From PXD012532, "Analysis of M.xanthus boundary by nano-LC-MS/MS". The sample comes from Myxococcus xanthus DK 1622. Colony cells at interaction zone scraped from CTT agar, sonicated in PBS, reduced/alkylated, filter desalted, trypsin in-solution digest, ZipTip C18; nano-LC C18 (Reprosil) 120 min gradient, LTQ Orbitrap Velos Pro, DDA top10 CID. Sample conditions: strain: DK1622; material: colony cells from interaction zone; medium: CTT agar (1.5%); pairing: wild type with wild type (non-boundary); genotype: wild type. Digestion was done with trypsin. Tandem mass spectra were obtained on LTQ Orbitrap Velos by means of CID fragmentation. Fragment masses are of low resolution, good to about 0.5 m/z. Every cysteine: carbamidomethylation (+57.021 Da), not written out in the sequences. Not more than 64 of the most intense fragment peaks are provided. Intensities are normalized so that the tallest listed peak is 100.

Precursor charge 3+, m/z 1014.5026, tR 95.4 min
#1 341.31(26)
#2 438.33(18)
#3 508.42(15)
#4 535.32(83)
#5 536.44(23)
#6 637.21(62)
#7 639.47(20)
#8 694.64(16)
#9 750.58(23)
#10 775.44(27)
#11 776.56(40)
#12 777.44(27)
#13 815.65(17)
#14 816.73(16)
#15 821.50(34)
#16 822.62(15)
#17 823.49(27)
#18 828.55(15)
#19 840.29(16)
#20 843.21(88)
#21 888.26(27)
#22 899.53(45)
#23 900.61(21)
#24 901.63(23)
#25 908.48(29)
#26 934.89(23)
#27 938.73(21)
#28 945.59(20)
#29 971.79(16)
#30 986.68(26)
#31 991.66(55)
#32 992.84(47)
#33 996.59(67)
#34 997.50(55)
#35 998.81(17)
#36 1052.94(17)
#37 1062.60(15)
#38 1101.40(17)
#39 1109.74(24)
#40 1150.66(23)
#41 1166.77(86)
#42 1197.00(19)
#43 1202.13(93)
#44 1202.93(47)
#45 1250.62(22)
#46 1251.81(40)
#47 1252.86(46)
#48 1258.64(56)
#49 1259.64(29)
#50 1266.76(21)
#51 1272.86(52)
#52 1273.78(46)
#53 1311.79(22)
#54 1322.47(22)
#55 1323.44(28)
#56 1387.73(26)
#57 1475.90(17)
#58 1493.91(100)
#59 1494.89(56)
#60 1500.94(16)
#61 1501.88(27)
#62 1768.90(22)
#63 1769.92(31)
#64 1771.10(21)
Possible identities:
1. GPDGAQLALDSQ[Deamidated]LGSGSVDPLAGLAYQHFR, probability 60%
2. GPDGAQLALDSQLGSGSVDPLAGLAYQ[Deamidated]HFR, probability 5%
Measured neutral mass: 3040.486 Da
Peak assignments (top candidate): y_5 (750.58) | y_6 (821.50) | y_8 (991.66) | y_9 (1062.60) | y_11 (1272.86) | y_11^2 (637.21) | y_12 (1387.73) | y_12^2 (694.64) | y_17^2 (888.26) | y_20^2 (1052.94) | y_22^2 (1166.77) | y_23^2 (1202.13) | y_24^2 (1258.64) | b_7 (639.47) | b_9 (823.49) | b_19 (1769.92) | y_6+i (822.62) | y_11+i (1273.78) | b_19+i (1771.10)